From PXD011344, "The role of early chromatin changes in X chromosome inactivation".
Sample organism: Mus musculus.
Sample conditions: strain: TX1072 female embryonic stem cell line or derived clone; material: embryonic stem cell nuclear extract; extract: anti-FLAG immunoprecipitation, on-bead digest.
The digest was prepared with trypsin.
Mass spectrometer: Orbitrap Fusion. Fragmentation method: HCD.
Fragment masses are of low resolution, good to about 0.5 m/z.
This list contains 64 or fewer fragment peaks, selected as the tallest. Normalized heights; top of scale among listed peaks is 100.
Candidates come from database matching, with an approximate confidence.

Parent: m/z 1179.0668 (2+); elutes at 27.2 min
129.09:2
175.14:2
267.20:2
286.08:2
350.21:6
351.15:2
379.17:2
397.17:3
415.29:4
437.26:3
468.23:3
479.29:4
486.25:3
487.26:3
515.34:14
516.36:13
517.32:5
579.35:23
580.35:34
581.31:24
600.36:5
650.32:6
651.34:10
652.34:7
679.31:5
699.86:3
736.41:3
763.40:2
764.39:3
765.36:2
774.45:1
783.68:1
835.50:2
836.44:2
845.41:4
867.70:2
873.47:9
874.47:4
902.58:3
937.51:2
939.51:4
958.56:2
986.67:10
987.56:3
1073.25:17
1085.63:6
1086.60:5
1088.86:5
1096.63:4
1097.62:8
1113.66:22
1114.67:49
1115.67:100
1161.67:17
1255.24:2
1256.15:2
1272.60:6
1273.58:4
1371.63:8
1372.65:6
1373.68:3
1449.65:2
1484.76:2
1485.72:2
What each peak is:
y1 +R	175.14
y3 +VY	437.26
y8	939.51
y11 +TCE	1272.60
y12 +V	1371.63
y13 +I	1484.76
y19^2	1073.25
b3 +VLH	350.21
b4 +E	479.29
b6 +AE	679.31
b7 +G	736.41
b8 +H	873.47
b9 +I	986.67
b10 +V	1085.63
a6	651.34
a8	845.41
a9	958.56
b3 isotope	351.15
b8 isotope	874.47
b9 isotope	987.56
b10 isotope	1086.60
y11 isotope	1273.58
y12 isotope	1372.65
y13 isotope	1485.72
Leading candidate: VLHEAEGHIVTCETNTGEVYR 90%
Calculated mass: 2356.1118 Da
Precursor mass error: +3.1 ppm
Explained intensity: 25%
Bond coverage: 11 of 20
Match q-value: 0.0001
Source protein: Small nuclear ribonucleoprotein Sm D3 (Snrpd3, P62320)
Order not shown by the fragments: V1-L2, A5-E6, T11-E13, T14-E18, V19-Y20